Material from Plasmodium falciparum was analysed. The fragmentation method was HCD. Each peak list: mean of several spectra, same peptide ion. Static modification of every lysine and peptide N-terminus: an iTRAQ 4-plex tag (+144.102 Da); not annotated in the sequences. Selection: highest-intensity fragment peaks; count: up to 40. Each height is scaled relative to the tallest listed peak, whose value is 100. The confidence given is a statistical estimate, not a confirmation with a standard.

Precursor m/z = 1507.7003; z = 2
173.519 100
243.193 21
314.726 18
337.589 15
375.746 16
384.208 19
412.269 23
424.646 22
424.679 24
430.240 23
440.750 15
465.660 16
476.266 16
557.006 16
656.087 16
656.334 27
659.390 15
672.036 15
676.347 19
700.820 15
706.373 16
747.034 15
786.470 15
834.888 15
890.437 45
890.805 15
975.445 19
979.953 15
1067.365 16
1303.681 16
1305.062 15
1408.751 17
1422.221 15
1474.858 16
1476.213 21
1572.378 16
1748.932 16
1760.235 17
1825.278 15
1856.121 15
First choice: ALM[Oxidation]FM[Oxidation]QWGQFIDHDLDFSPESPAR (50%); alternatively ALM[Oxidation]FMQW[Oxidation]GQFIDHDLDFSPESPAR (5%)
Ions assigned under the best match:
| m/z | ion |
|---|---|
| 430.24 | y4 |
| 656.33 | y6 |
| 890.44 | y8 |
| 476.27 | b3 |
| 412.27 | b3-CH4SO |
| 706.37 | b5-CH4SO |